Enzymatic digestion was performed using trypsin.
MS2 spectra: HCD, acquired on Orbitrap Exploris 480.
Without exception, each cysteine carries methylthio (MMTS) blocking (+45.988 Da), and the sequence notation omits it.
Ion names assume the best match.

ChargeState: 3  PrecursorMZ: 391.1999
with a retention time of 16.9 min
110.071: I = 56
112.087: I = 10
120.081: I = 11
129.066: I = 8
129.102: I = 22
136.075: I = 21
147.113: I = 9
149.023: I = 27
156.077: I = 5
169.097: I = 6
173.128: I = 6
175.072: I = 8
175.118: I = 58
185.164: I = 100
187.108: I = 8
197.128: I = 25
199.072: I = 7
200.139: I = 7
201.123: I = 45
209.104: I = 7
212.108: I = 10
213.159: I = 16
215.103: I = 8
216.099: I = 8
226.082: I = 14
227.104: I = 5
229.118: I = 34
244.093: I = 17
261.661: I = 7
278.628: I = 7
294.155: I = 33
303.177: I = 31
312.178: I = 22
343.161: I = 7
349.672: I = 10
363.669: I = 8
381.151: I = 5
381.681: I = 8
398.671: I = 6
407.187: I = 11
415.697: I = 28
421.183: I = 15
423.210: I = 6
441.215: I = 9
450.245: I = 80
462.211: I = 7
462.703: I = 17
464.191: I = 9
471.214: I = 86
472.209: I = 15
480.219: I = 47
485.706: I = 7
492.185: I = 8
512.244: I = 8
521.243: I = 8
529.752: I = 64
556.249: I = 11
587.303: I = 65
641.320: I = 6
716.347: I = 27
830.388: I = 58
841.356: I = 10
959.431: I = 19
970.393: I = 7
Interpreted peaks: imm H = 110.071, imm R-NH3 = 112.087, imm F = 120.081, y1 = 175.118, a2 = 185.164, VE-CO internal = 201.123, b2 = 213.159, EN-CO internal = 216.099, EN-H2O internal = 226.082, VE internal = 229.118, EN internal = 244.093, y4++ = 294.155, y2 = 303.177, VEN internal = 343.161, y5-H2O++ = 349.672, NEH internal = 381.151, y6-NH3++ = 407.187, y6++ = 415.697, y3 = 450.245, y7-H2O++ = 471.214, y7++ = 480.219, y8-NH3++ = 521.243, y8++ = 529.752, y4 = 587.303, y5 = 716.347, y6 = 830.388, y7 = 959.431
Matches:
1. IVENEHFQR: 99%
Modifications: none
Formula: C51H78N16O16
Calculated monoisotopic mass: 1170.5782 Da
Mass error: -0.3 ppm
Share of listed intensity explained: 71%